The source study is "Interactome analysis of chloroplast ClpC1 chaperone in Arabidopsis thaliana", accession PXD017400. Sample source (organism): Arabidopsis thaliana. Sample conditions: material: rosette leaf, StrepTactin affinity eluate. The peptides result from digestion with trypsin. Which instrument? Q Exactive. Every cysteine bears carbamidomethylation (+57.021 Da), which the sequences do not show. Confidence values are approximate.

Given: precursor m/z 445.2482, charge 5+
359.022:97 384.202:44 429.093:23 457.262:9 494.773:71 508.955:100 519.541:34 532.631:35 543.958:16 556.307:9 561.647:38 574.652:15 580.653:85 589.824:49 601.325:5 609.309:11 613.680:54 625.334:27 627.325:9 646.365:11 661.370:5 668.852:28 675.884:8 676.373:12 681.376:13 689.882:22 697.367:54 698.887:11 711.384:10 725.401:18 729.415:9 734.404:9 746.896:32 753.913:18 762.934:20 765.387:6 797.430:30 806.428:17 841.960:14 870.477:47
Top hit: FVHVGSAGVTRPERPGLDLSK (prob. 90%)
Theoretical neutral mass: 2221.1967 Da | Precursor error: +3.5 ppm | Share of listed intensity explained: 48% | Neutral mass: 2221.205 Da | Residues whose order the peaks leave open: F1-H3, V9-R11, P12-R14, P15-K21
Identified fragments: 384.20 b3, 508.96 y14³⁺, 532.63 y15³⁺, 556.31 b11²⁺, 561.65 y16³⁺, 580.65 y17³⁺, 609.31 b6-H2O, 613.68 y18³⁺, 627.33 b6, 675.88 y12-H2O²⁺, 676.37 y12-NH3²⁺, 725.40 y13-H2O²⁺, 729.42 y7, 734.40 y13²⁺, 753.91 y14-H2O²⁺, 762.93 y14²⁺, 841.96 y16²⁺, 870.48 y17²⁺